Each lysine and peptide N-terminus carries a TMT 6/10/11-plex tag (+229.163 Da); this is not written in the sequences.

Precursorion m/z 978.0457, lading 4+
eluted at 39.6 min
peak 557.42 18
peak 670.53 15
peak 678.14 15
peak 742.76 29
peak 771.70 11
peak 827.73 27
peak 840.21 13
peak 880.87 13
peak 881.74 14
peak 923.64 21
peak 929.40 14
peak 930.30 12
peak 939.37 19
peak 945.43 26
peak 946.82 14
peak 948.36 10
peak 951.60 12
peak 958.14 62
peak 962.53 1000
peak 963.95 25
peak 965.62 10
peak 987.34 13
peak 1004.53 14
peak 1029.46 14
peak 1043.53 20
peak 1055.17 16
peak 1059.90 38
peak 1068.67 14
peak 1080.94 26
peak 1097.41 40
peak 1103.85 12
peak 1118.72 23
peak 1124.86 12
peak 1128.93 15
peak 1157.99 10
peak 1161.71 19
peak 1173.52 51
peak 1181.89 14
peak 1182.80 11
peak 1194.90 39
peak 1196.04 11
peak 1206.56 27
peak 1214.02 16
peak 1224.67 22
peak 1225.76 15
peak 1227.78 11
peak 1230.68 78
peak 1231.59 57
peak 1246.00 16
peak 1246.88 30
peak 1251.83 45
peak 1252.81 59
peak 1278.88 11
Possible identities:
1. VVELPKTEEGLGFNIM(ox)GGKEQNSPIYISR [90%]
Molecular formula: C166[13C]12H289N40[15N]3O52S
Calculated mass: 3908.1326 Da
Error: +5.4 ppm
Share of listed intensity explained: 2%
Bonds covered: 2 of 28
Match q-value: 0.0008
Source protein: Protein lin-7 homolog C (LIN7C, Q9NUP9)
Species: Homo sapiens
Measured neutral mass: 3908.154 Da
Fragment annotation:
1206.56	y10
827.73	b11++

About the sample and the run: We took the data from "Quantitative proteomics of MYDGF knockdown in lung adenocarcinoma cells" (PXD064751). The sample analysed here came from Homo sapiens. Enzyme: trypsin. The peptide ions were fragmented by CID; the mass spectrometer was Orbitrap Fusion Lumos. Fragments were measured at unit resolution, so match them within 0.5 m/z.